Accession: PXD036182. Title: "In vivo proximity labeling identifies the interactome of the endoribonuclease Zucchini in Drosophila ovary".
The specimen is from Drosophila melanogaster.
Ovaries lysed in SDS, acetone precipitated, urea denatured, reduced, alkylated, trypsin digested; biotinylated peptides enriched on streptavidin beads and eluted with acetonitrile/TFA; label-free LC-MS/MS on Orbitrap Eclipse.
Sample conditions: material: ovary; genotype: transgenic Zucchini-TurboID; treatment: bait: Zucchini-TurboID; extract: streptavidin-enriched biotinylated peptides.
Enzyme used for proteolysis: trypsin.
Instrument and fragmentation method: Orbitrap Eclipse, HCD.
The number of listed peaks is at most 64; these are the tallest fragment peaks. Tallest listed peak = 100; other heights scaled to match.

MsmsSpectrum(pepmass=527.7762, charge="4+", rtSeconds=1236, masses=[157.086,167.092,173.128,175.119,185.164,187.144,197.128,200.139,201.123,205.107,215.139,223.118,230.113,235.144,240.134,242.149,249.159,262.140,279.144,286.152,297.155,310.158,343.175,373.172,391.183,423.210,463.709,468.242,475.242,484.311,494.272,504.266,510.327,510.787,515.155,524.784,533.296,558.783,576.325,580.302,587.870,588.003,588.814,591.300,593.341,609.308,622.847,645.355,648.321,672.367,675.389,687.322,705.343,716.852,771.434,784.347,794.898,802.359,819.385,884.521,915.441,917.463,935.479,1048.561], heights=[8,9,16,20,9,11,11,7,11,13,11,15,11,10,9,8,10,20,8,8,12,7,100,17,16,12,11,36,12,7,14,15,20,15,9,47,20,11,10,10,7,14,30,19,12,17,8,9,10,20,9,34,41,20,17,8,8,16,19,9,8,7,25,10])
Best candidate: [Gln->pyro-Glu]-QKKAHVMEIQLNGGSIEDK (almost certain)
Precursor mass error: +1.2 ppm; Explained intensity: 42%; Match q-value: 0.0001; Neutral mass: 2107.076 Da; Stretches of unproven order: Q1-K2, K3-H5, M7-E8, D18-K19
Annotation: 262.14 y2; 391.18 y3; 504.27 y4; 591.30 y5; 648.32 y6; 705.34 y7; 819.39 y8; 240.13 b2; 576.33 b5; 675.39 b6; 935.48 b8; 468.24 b8++; 1048.56 b9; 524.78 b9++; 588.81 b10++; 645.36 b11++; 373.17 y3-H2O; 802.36 y8-NH3; 915.44 y9-NH3; 917.46 b8-H2O; 580.30 b10-NH3++; 173.13 internal SI-CO; 200.14 internal KA; 201.12 internal SI; 242.15 internal IQ